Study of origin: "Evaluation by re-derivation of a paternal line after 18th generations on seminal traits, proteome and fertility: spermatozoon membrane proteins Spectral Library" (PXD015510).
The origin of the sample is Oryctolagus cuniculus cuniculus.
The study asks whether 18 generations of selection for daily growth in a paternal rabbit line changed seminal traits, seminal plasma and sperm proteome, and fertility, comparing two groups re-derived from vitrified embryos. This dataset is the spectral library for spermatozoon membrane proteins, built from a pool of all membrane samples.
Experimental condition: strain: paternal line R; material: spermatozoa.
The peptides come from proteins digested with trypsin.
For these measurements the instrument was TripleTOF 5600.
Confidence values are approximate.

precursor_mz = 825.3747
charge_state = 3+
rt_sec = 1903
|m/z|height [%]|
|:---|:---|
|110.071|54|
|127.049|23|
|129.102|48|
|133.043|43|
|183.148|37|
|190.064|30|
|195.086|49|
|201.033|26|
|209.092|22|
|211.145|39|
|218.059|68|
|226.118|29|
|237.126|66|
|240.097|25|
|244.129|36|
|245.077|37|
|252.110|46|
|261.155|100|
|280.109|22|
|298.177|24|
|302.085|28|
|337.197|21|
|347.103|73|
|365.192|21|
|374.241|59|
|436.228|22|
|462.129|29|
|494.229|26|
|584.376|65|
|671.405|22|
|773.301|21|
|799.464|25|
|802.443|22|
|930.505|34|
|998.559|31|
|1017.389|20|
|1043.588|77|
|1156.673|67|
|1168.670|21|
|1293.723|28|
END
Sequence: C[+57.0215]GEDEDC[+57.0215]FVGHGIAQGASPIINK, 90%
Modifications: carbamidomethylation on C1 and carbamidomethylation on C7
Formula: C103H160N30O37S2
Calculated monoisotopic mass: 2473.1002 Da
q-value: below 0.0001
Order not fixed by the main ion series: C1-G2, E5-H11, G12-I13, A14-Q15, G16-A17, P19-I20, N22-K23
Identified fragments: 261.155 [y2] | 347.103 [b3] | 218.059 [b2] | 584.376 [y5] | 374.241 [y3] | 110.071 [imm. H] | 195.086 [int(GH)] | 129.102 [y1-H2O] | 252.110 [int(GHG)] | 133.043 [a1] | 211.145 [int(PI)] | 183.148 [int(PI-CO)] | 245.077 [int(ED)] | 244.129 [y2-NH3] | 998.559 [y10] | 190.064 [a2] | 462.129 [b4] | 799.464 [y8] | 298.177 [int(SPI)] | 671.405 [y6] | 1168.670 [y12] | 365.192 [int(GHGI)]